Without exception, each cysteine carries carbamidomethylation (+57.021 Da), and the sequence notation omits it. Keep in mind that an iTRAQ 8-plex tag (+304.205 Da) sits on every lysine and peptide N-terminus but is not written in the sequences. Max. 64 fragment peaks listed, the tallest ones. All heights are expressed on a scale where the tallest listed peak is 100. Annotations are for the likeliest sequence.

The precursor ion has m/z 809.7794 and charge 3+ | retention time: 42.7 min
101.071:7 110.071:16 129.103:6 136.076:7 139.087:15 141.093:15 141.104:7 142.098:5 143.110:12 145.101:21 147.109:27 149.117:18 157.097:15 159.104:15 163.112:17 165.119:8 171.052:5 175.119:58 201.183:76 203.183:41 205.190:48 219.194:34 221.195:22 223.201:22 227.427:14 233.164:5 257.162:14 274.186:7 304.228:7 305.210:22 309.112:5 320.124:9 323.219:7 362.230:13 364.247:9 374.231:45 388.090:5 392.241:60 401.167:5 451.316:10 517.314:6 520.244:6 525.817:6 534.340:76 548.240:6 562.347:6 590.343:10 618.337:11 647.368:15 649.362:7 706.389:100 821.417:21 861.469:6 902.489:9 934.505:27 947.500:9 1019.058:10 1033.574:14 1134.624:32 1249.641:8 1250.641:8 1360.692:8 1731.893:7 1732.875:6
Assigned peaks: 175.119 -> y1 | 274.186 -> y2 | 534.340 -> y4 | 649.362 -> y5 | 706.389 -> y6 | 821.417 -> y7 | 934.505 -> y8 | 1033.574 -> y9 | 1134.624 -> y10 | 1249.641 -> y11 | 392.241 -> b1 | 618.337 -> b3 | 525.817 -> b4(2+) | 647.368 -> b6(2+) | 861.469 -> b10(2+) | 947.500 -> b12(2+) | 257.162 -> y2-NH3 | 517.314 -> y4-NH3 | 1360.692 -> y12-NH3 | 364.247 -> a1 | 590.343 -> a3 | 320.124 -> int(GN(deam)F) | 401.167 -> int(LDGN(deam)) | 562.347 -> int(EK) | 902.489 -> int(PEKQD) | 101.071 -> Imm-Q | 305.210 -> tag ion | 1250.641 -> y11 isotope
Peptide candidates:
1. SPEKQDTVLDGN(deam)FIVR	99%
Modifications: deamidation on N12
Intensity explained: 49%
Order taken from the database: P2-E3, F13-I14

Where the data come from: Sample species: Capra hircus. Experimental condition: strain: Anhui white goat; material: ovary; itraq mix: prepubertal and pubertal ovaries. Proteins were subjected to digestion with trypsin. Instrument for these spectra: Q Exactive HF.